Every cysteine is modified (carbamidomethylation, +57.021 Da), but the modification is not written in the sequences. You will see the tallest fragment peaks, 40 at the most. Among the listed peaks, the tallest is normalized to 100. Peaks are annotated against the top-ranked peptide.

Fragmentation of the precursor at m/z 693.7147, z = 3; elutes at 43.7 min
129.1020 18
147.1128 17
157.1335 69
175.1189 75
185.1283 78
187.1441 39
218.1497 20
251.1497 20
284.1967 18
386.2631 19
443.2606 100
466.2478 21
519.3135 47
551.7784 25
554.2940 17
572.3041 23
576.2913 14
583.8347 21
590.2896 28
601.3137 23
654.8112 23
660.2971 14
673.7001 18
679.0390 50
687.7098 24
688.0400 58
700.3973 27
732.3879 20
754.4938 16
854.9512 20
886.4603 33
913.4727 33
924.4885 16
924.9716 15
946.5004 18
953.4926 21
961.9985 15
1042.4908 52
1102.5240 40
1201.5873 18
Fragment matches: y1 = 175.1189, y6 2+ = 386.2631, y8 2+ = 519.3135, y9 2+ = 583.8347, y14 2+ = 854.9512, b8 = 913.4727, b10 2+ = 590.2896, b11 2+ = 654.8112, y6-NH3 = 754.4938, y15-NH3 2+ = 924.4885, a2 = 187.1441, p-H2O 3+ = 687.7098, p-NH3 3+ = 688.0400
Peptide matches:
1. TLREQGVEEHETLLLRR: probable
Error: -0.5 ppm; Explained intensity: 34%; Bond coverage: 6 of 16; From protein: Talin-1 (TLN1, Q9Y490); Protein positions: 179-195; Residues the ladder does not order: T1-R3, E4-E8, T12-R16

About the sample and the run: Species of origin: Homo sapiens. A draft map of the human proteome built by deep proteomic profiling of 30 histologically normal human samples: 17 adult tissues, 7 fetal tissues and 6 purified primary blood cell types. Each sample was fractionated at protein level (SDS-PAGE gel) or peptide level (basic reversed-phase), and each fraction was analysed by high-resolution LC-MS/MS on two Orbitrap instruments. Sample conditions: clinical group: histologically normal; time: fetal; material: liver; extract: basic reversed-phase peptide fractionation; method: basic reversed-phase fractionation, LTQ Orbitrap Elite; fraction: 18. Digestion protease: trypsin. Fragmentation technique: HCD.